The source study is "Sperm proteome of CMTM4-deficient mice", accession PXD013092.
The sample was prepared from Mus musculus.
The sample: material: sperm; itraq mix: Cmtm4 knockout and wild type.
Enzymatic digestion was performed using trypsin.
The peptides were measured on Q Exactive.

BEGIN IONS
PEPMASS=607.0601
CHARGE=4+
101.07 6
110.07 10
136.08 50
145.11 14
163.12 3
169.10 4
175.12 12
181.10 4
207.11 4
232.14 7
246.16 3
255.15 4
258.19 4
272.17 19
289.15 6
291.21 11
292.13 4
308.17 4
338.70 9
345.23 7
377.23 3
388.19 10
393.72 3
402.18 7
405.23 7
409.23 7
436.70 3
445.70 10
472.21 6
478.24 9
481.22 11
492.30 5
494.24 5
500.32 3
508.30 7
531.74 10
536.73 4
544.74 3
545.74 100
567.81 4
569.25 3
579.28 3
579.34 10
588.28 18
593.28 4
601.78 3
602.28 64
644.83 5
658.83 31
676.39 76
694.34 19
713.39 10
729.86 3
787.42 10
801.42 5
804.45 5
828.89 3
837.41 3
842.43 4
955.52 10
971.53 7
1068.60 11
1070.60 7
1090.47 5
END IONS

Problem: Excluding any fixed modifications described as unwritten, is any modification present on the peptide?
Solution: The answer is yes: an iTRAQ 4-plex tag on the N-terminus and carbamidomethylation on C3.

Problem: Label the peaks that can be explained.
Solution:
101.07,Q immonium
110.07,H immonium
136.08,Y immonium
145.11,cleaved tag
169.10,internal PA
175.12,y1
255.15,y2-NH3
272.17,y2
292.13,internal YQ
308.17,b1
338.70,y6++
402.18,b5++
405.23,internal PAVH
409.23,y3
436.70,b6-H2O++
445.70,b6++
472.21,b7-H2O++
481.22,b7++
508.30,y4
536.73,b8-H2O++
545.74,b8++
569.25,b3
579.34,y5
593.28,b9-H2O++
602.28,b9++
658.83,b10++
676.39,y6
694.34,b11++
729.86,b12++
787.42,y7-NH3
804.45,y7
1090.47,b8

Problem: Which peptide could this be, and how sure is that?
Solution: [iTRAQ4plex]-YTC[Carbamidomethyl]PHSAEILAAYQPAVHPR (confidence 0.99)

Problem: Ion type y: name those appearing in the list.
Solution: y1, y2, y3, y4, y5, y6 and y7.

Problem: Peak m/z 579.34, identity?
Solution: For m/z 579.34, the assignment is y5: the last 5 residues (AVHPR), charge 1+.

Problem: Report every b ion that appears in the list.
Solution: b1, b3, b5, b6, b7, b8, b9, b10, b11 and b12.